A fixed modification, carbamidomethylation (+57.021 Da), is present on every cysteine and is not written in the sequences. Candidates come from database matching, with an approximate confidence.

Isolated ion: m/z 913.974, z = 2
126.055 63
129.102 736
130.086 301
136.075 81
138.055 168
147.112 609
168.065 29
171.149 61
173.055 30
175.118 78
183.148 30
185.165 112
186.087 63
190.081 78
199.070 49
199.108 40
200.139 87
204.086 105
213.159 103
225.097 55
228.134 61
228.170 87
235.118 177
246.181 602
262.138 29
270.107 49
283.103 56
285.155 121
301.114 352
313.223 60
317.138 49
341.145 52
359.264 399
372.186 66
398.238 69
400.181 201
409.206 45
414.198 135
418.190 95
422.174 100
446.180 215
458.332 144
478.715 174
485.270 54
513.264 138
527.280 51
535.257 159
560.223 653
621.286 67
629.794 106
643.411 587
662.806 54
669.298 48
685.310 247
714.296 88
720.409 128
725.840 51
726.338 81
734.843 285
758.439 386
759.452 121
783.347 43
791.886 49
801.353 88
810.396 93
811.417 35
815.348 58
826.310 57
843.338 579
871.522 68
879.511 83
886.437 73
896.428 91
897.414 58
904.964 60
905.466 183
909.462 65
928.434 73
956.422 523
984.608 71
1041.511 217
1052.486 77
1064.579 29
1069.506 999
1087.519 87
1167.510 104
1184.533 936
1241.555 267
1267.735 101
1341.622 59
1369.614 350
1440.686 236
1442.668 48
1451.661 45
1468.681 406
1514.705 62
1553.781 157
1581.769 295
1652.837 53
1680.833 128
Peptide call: RCENPGELLN[Deamidated]GQVIVK
Estimated confidence: very high
Modifications: deamidation on N10
Molecular formula: C77H131N23O26S
Theoretical neutral mass: 1825.9356 Da
Explained intensity: 80%
Bonds covered: 13 of 15
Order not fixed by the main ion series: R1-C2, P5-G6
Peak annotations: 129.102: y1-H2O, 130.086: y1-NH3, 147.112: y1, 173.055: internal N[Deamidated]G, 185.165: internal VI-CO, 186.087: internal GQ, 200.139: internal QV-CO, 213.159: internal VI, 228.134: internal QV, 228.170: y2-H2O, 246.181: y2, 285.155: internal GQV, 301.114: internal N[Deamidated]GQ, 317.138: b2, 341.145: internal ENP, 359.264: y3, 398.238: internal GQVI, 400.181: internal N[Deamidated]GQV, 414.198: internal LN[Deamidated]GQ, 418.190: a3, 446.180: b3, 458.332: y4, 478.715: b8++, 535.257: b9++, 560.223: b4, 621.286: b11++, 643.411: y6, 685.310: b12++, 714.296: b6, 725.840: b13-H2O++, 726.338: b13-H2O++ M+1, 734.843: b13++, 758.439: y7, 815.348: a7, 826.310: b7-NH3, 843.338: b7, 871.522: y8, 904.964: prec-H2O++, 905.466: prec-NH3++, 928.434: a8, 956.422: b8, 984.608: y9, 1041.511: a9, 1052.486: b9-NH3, 1069.506: b9, 1167.510: b10-NH3, 1184.533: b10, 1241.555: b11, 1341.622: a12, 1369.614: b12, 1440.686: a13, 1451.661: b13-NH3, 1468.681: b13, 1581.769: b14, 1652.837: y15-H2O, 1680.833: b15

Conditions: The protein sample was treated with trypsin for digestion.